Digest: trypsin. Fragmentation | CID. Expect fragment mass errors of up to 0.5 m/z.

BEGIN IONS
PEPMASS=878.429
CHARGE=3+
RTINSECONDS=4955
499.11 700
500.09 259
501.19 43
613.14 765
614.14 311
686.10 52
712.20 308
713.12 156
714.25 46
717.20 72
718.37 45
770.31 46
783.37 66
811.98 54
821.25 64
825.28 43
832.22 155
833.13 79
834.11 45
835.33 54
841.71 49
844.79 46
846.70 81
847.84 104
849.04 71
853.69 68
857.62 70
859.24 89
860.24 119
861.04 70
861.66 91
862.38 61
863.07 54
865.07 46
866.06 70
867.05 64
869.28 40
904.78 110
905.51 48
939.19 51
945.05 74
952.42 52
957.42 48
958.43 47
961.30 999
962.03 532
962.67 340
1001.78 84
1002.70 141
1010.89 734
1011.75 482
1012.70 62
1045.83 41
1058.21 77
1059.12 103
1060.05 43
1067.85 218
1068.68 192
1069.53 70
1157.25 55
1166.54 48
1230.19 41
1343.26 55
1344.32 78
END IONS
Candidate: LGSALM[Oxidation]QDPSMSSMLENLVNPVQR, probability 75% / LGSALMQDPSM[Oxidation]SSMLENLVNPVQR, probability 5% / LGSALMQDPSMSSM[Oxidation]LENLVNPVQR, probability 5%
Observed mass: 2632.265 Da
Interpreted peaks for the first candidate:
  499.11 y4
  613.14 y5
  712.20 y6
  825.28 y7
  717.20 b7
  832.22 b8
  783.37 b15^2
  847.84 b16^2
  904.78 b17^2
  961.30 b18^2
  1010.89 b19^2
  1067.85 b20^2
  1001.78 b19-18^2
  1059.12 b20-18^2
  500.09 y4 M+1
  614.14 y5 M+1
  713.12 y6 M+1
  833.13 b8 M+1